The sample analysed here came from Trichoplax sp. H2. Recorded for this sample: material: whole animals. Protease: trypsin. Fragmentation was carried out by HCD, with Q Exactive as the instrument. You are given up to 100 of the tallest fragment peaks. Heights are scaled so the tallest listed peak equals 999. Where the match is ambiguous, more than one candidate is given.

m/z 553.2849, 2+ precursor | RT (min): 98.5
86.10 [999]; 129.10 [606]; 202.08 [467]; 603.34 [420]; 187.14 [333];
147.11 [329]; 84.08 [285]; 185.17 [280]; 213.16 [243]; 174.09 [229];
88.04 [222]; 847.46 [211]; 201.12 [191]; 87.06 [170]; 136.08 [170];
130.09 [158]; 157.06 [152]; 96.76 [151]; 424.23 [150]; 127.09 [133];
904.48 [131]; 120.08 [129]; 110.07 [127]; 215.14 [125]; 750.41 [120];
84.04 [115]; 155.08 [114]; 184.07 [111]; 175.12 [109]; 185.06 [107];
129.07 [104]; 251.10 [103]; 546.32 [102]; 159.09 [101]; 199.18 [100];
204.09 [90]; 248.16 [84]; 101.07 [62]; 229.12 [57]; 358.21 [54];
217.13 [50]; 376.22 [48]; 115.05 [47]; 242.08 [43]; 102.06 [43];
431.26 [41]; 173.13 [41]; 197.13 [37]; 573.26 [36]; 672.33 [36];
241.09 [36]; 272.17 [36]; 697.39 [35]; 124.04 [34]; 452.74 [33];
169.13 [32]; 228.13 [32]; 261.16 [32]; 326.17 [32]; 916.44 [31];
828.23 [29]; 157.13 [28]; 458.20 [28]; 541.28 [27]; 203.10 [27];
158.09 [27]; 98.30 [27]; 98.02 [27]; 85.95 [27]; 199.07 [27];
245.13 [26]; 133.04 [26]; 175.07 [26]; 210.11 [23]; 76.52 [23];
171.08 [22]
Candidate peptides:
1) NSGPFGGIQTK (confidence 99%)
Modifications: none
Chemical formula: C48H76N14O16
Monoisotopic mass: 1104.5564 Da
Precursor mass error: -1.0 ppm
Explained intensity: 61%
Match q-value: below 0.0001
Protein: Extracellular Endonuclease subunit A domain-containing protein (TRIADDRAFT_58865, B3S3W0)
Position in protein: 349-359
Precursor neutral mass: 1104.555 Da
Residues whose order the peaks leave open: N1-S2, G7-I8
Fragment ions: 84.04 [imm Q-NH3], 84.08 [imm K-NH3], 86.10 [imm L/I], 87.06 [a1], 101.07 [imm Q], 115.05 [GG internal], 120.08 [imm F], 127.09 [GP-CO internal], 129.10 [y1-H2O], 130.09 [y1-NH3], 147.11 [y1], 155.08 [GP internal], 174.09 [a2], 184.07 [b2-H2O], 185.06 [b2-NH3], 202.08 [b2], 217.13 [PF-CO internal], 228.13 [GGI internal], 241.09 [b3-H2O], 242.08 [b3-NH3], 245.13 [PF internal], 248.16 [y2], 358.21 [y3-H2O], 376.22 [y3], 424.23 [y8++], 452.74 [y9++], 546.32 [y5], 603.34 [y6], 750.41 [y7], 847.46 [y8], 904.48 [y9]